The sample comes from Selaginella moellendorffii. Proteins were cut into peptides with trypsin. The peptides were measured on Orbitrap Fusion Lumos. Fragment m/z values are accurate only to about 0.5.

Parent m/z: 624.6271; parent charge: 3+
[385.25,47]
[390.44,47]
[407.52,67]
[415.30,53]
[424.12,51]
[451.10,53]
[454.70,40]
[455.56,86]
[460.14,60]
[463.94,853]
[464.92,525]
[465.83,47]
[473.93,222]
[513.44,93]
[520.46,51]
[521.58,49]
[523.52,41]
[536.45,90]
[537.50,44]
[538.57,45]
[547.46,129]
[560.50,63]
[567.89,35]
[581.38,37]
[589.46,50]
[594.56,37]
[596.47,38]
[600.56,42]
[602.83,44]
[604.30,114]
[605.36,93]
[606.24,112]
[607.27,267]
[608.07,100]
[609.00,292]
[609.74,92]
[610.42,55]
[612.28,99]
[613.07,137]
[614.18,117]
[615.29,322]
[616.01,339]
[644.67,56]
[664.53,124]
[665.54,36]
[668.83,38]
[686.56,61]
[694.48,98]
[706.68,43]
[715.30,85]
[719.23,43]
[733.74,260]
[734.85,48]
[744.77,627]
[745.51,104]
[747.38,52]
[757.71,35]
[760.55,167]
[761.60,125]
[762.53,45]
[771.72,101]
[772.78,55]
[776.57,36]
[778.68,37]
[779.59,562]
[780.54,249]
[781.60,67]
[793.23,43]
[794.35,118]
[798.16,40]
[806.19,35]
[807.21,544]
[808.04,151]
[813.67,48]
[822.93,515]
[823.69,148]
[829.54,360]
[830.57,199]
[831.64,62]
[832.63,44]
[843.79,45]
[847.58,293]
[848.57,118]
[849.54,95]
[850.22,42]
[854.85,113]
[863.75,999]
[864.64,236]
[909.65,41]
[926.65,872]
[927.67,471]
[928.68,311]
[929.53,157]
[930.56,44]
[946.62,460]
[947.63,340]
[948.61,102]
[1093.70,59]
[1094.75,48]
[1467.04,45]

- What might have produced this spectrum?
  APDFEAESVFDQEFIK [secure]

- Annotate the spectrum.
  407.52: y3
463.94: y7++
473.93: b9++
513.44: y8++
536.45: y4
547.46: b10++
560.50: b5
664.53: y5
665.54: y5 M+1
733.74: b13++
760.55: b7
779.59: y6
780.54: y6 M+1
807.21: b14++
829.54: b8-H2O
830.57: b8-H2O M+1
847.58: b8
848.57: b8 M+1
863.75: b15++
909.65: y7-NH3
926.65: y7
927.67: y7 M+1
946.62: b9
947.63: b9 M+1
1093.70: b10

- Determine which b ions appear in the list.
  b5, b7, b8, b9, b10, b13, b14 and b15.

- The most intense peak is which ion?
  Peak at m/z 863.75, assigned b15++: the first 15 residues (APDFEAESVFDQEFI), charge 2+.